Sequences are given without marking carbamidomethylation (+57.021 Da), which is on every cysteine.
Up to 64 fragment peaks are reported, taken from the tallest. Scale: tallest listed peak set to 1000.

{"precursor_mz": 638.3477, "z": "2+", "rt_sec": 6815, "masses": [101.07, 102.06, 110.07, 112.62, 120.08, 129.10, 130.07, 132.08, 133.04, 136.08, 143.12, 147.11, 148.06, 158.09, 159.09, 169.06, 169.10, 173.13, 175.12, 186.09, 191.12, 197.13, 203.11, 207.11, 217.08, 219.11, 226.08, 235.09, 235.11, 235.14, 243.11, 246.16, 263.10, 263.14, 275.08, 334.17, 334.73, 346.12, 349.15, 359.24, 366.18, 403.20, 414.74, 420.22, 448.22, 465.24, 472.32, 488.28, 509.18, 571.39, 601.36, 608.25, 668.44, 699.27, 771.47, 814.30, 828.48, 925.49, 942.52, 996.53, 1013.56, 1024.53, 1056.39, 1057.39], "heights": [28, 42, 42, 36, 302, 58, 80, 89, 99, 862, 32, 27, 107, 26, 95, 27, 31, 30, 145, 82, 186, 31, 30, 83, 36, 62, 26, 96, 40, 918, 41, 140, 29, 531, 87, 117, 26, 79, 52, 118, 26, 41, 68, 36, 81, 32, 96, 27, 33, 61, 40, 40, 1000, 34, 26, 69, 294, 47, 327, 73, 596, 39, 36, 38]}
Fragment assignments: 133.04 = C(cam) immonium, 136.08 = Y immonium, 158.09 = y1-17, 175.12 = y1, 186.09 = internal AN, 197.13 = internal PV, 207.11 = internal YA-28, 235.11 = internal YA, 235.14 = a2, 246.16 = y2, 263.14 = b2, 275.08 = internal NC, 334.17 = b3, 334.73 = y6^2+, 346.12 = internal ANC, 349.15 = internal YAN, 359.24 = y3, 414.74 = y7^2+, 420.22 = a4, 448.22 = b4, 472.32 = y4, 509.18 = internal YANC, 571.39 = y5, 608.25 = b5, 668.44 = y6, 828.48 = y7, 925.49 = y8-17, 942.52 = y8, 996.53 = y9-17, 1013.56 = y9
Rank 1: VYANCPVLLAR (very strong, 99%)
Elemental formula: C57H94N16O15S; Calculated mass: 1274.6805 Da; Intensity explained: 76%; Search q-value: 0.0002; Protein: UspA domain-containing protein (Osc7112_4192, K9VMS0); Protein positions: 270-280; Observed mass: 1274.681 Da

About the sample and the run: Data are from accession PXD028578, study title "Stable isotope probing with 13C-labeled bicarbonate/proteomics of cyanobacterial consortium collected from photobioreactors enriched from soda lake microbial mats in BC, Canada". organism=Phormidium sp. OSCR. The sample: material: cell pellet; treatment: 13C-bicarbonate (2% 13C); setting: stirred photobioreactor, 16:8 h light:dark. Cleavage enzyme: trypsin. Acquisition: HCD on Q Exactive.